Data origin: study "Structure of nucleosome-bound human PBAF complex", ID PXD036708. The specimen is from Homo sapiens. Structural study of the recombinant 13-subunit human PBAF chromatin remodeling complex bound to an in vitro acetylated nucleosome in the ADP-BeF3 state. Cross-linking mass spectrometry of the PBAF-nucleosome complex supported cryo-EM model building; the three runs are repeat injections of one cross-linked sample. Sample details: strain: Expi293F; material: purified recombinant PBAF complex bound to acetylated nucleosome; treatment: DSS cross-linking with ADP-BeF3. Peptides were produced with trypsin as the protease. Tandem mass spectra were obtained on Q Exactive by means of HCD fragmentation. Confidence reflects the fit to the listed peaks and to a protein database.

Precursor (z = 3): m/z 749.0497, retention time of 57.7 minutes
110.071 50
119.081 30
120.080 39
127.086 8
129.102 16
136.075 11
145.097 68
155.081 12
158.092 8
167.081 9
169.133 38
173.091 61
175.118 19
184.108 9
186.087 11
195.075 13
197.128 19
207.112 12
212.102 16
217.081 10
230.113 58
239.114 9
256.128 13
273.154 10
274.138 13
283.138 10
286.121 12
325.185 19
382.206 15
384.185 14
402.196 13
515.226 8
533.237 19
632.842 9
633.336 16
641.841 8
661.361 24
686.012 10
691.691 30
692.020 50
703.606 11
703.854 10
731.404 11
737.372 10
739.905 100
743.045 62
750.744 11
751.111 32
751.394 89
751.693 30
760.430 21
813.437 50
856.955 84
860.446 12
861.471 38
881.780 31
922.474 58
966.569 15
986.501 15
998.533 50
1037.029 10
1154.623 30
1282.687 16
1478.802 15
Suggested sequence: TATQMSFPVQGVHTVAQTVSR
Estimated confidence: very high
Next best: nothing close
Mods: none | Calculated monoisotopic mass: 2244.1321 Da | Bond coverage: 13 of 20 | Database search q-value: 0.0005 | Taxon: Homo sapiens | Observed mass: 2244.127 Da | Peptide ends: one end was not made by the enzyme | Residues the ladder does not order: T1-A2, P8-V9, G11-V12, A16-S20
Marked peaks: y14^2 at 739.905 | y16^2 at 856.955 | a2 at 145.097 | p-H2O^3 at 743.045 | b2 at 173.091 | y17^2 at 922.474 | internal-TQ at 230.113 | y19^3 isotope at 692.020 | Imm-H at 110.071 | y15^2 at 813.437 | y9 at 998.533 | Imm-F at 120.080 | y8 at 861.471 | internal-PV-CO at 169.133 | y19^3 at 691.691 | y11 at 1154.623 | y6 at 661.361 | y7 at 760.430 | y1 at 175.118 | internal-PV at 197.128 | b5 at 533.237 | internal-PVQ at 325.185 | y12-NH3^2 at 633.336 | internal-TQ-H2O at 212.102 | y12 at 1282.687 | y18^2 at 986.501 | y14 at 1478.802 | internal-PVQG at 382.206 | b4-H2O at 384.185 | b3-H2O at 256.128 | b3 at 274.138 | b4 at 402.196 | b2-H2O at 155.081 | internal-QG at 186.087 | y19^2 at 1037.029 | internal-HT at 239.114 | y12-H2O^2 at 632.842 | b5-H2O at 515.226 | y1-NH3 at 158.092 | y12^2 at 641.841